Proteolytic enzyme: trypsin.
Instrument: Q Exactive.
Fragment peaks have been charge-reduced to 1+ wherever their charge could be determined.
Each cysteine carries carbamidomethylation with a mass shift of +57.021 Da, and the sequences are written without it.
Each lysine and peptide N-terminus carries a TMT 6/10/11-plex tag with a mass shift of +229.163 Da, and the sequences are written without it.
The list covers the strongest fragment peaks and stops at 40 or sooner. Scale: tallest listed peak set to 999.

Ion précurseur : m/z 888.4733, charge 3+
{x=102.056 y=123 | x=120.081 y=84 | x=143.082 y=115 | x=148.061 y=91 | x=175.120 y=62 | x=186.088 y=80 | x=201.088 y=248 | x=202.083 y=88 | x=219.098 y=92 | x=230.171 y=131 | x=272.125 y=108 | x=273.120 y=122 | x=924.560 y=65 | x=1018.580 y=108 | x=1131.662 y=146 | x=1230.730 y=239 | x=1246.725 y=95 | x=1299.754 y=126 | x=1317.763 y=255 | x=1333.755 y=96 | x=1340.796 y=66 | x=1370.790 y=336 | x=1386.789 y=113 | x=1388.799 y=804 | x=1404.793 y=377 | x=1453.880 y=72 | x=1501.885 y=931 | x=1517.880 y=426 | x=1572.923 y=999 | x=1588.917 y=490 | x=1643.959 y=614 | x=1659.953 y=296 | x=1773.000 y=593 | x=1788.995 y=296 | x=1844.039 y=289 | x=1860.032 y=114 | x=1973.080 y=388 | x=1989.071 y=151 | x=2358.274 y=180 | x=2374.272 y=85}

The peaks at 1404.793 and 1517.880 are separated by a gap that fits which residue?
Observed 113.087, residue mass 113.084, matched to leucine or isoleucine (L/I).

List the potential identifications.
M(ox)NKGELVSAIAAEAELSNAAAE
Confidence: almost certain

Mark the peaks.
* 1588.917 = b11+
* 1517.880 = b10+
* 1404.793 = b9+
* 1788.995 = b13+
* 1659.953 = b12+
* 201.088 = y2-H2O+
* 1989.071 = b15+
* 230.171 = intact tag
* 102.056 = E immonium
* 273.120 = SNA internal
* 1860.032 = b14+
* 1386.789 = b9-H2O+
* 272.125 = y3-H2O+
* 1333.755 = b8+
* 1246.725 = b7+
* 219.098 = y2+
* 148.061 = y1+
* 2374.272 = b19+
* 1453.880 = b10-CH4SO+
* 1340.796 = b9-CH4SO+

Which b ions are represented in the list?
b7, b8, b9, b10, b11, b12, b13, b14, b15 and b19.

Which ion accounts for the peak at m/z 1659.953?
The peak at m/z 1659.953 comes from b12+, that is, the first 12 residues (MNKGELVSAIAA), charge 1+.